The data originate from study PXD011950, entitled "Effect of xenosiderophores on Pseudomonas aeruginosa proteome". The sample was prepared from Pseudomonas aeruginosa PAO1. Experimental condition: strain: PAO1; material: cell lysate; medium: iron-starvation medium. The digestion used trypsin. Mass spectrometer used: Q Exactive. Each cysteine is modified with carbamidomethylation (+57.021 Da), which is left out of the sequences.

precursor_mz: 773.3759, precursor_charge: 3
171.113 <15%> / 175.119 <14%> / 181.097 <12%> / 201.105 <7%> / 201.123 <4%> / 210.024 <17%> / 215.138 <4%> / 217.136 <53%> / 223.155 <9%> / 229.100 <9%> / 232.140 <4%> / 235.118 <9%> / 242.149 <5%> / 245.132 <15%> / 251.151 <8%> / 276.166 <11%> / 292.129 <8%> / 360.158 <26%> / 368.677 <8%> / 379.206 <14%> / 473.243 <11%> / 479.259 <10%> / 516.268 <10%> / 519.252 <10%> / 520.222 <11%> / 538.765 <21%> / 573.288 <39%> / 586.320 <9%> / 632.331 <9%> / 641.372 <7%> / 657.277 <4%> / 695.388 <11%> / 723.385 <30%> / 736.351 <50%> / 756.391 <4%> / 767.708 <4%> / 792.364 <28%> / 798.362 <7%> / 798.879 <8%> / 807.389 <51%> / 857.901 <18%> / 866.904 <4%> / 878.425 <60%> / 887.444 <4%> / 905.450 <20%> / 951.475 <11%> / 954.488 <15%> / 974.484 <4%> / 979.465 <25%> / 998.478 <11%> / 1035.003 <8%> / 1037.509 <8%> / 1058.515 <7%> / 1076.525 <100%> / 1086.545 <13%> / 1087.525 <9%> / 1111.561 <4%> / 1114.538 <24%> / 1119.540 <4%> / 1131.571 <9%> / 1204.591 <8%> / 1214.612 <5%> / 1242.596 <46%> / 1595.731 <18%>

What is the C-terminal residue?
Arginine, symbol R.

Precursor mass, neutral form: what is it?
2317.106 Da. Working: subtract the proton mass 1.00728 from the m/z, then multiply by 3.

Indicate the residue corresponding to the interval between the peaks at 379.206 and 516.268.
Observed 137.062, residue mass 137.059, matched to histidine (H).

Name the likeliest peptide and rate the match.
#1 MLDLLHPMYQPTAAYGHFGR: secure, 99%

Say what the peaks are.
175.119: y1 +R; 232.140: y2 +G; 379.206: y3 +F; 516.268: y4 +H; 573.288: y5 +G; 736.351: y6 +Y; 368.677: y6²⁺; 807.389: y7 +A; 878.425: y8 +A; 979.465: y9 +T; 1076.525: y10 +P; 538.765: y10²⁺; 1204.591: y11 +Q; 1595.731: y14 +PMY; 866.904: y15²⁺ +H; 1037.509: y18²⁺ +DLL; 245.132: b2 +ML; 360.158: b3 +D; 473.243: b4 +L; 586.320: b5 +L; 723.385: b6 +H; 951.475: b8 +PM; 1114.538: b9 +Y; 1242.596: b10 +Q; 1058.515: y10-H2O; 857.901: y15-H2O²⁺; 217.136: a2; 695.388: a6; 1086.545: a9; 767.708: prec-NH3³⁺; 201.105: int PM-CO; 223.155: int LH-CO; 229.100: int PM; 235.118: int HP; 251.151: int LH; 292.129: int YQ; 479.259: int DLLH; 520.222: int PMYQ

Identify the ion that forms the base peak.
The ion y10 accounts for m/z 1076.525: the last 10 residues (PTAAYGHFGR), charge 1+.